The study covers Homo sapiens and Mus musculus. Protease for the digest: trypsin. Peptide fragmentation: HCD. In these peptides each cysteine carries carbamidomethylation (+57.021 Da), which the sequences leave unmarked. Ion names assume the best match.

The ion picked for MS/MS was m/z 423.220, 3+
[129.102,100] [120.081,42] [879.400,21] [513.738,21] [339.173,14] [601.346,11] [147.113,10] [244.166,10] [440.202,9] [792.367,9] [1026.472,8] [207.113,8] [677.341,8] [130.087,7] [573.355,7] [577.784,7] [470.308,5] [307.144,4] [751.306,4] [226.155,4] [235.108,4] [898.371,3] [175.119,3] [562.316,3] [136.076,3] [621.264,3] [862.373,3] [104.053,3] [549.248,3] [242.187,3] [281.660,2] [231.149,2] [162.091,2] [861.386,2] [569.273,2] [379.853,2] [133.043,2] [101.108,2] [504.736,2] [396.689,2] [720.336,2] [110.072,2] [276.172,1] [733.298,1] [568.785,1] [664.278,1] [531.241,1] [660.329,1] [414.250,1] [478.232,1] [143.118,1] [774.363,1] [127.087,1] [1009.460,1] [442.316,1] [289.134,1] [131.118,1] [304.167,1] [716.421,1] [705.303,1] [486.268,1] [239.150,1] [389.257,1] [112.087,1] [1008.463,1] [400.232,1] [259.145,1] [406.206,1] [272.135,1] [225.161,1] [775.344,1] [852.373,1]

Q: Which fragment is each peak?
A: 101.108 -> imm K | 112.087 -> imm R-NH3 | 120.081 -> imm F | 129.102 -> y1-H2O | 130.087 -> y1-NH3 | 133.043 -> imm C(cam) | 147.113 -> y1 | 207.113 -> internal-FS-CO | 225.161 -> b2-NH3 | 235.108 -> internal-FS | 242.187 -> b2 | 272.135 -> internal-DR | 276.172 -> internal-KF | 281.660 -> y4++ | 289.134 -> y2-H2O | 307.144 -> y2 | 339.173 -> y5++ | 389.257 -> b3 | 396.689 -> y6++ | 440.202 -> y7++ | 478.232 -> internal-KFSD | 504.736 -> y8-H2O++ | 513.738 -> y8++ | 562.316 -> y4 | 568.785 -> y9-H2O++ | 569.273 -> y9-NH3++ | 577.784 -> y9++ | 677.341 -> y5 | 774.363 -> y6-H2O | 775.344 -> y6-NH3 | 792.367 -> y6 | 861.386 -> y7-H2O | 862.373 -> y7-NH3 | 879.400 -> y7 | 1008.463 -> y8-H2O | 1009.460 -> y8-H2O isotope | 1026.472 -> y8

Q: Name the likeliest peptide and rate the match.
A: IKFSDDRVCK (prob. 99%)

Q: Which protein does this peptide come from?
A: Putative RNA-binding protein Luc7-like 2 (LUC7L2, Q9Y383, Homo sapiens), residues 28 to 37; number of other genes with the same peptide: 1.

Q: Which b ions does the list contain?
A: b2 and b3.